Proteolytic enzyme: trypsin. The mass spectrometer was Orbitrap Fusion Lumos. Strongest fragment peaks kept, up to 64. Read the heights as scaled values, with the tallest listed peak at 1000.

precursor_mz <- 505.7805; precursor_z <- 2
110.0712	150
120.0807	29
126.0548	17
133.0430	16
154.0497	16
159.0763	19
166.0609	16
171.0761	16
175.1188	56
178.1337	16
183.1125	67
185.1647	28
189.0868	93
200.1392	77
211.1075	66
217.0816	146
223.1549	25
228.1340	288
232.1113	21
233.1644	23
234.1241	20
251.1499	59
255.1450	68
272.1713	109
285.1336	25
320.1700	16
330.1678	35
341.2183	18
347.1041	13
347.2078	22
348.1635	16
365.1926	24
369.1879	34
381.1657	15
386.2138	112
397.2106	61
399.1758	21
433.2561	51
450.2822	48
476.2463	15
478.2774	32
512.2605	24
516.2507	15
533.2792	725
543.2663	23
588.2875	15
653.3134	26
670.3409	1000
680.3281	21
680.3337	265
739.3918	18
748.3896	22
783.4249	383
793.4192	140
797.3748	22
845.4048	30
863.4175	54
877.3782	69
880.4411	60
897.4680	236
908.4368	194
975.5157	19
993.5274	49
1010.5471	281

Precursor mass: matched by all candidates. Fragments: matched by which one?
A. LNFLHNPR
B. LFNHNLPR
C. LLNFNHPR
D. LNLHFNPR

Chosen: D (LNLHFNPR).

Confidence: 0.99
Peaks accounted for: 110.07 -> H immonium, 120.08 -> F immonium, 175.12 -> y1+, 200.14 -> a2+, 211.11 -> b2-NH3+, 223.15 -> int(LH-CO), 228.13 -> b2+, 251.15 -> int(LH), 255.15 -> y2-NH3+, 272.17 -> y2+, 285.13 -> int(HF), 341.22 -> b3+, 365.19 -> int(NLH), 369.19 -> y3-NH3+, 386.21 -> y3+, 399.18 -> int(HFN), 450.28 -> a4+, 478.28 -> b4+, 512.26 -> int(NLHF), 516.25 -> y4-NH3+, 533.28 -> y4+, 653.31 -> y5-NH3+, 670.34 -> y5+, 739.39 -> b6+, 783.42 -> y6+, 880.44 -> y7-NH3+, 897.47 -> y7+, 1010.55 -> precursor+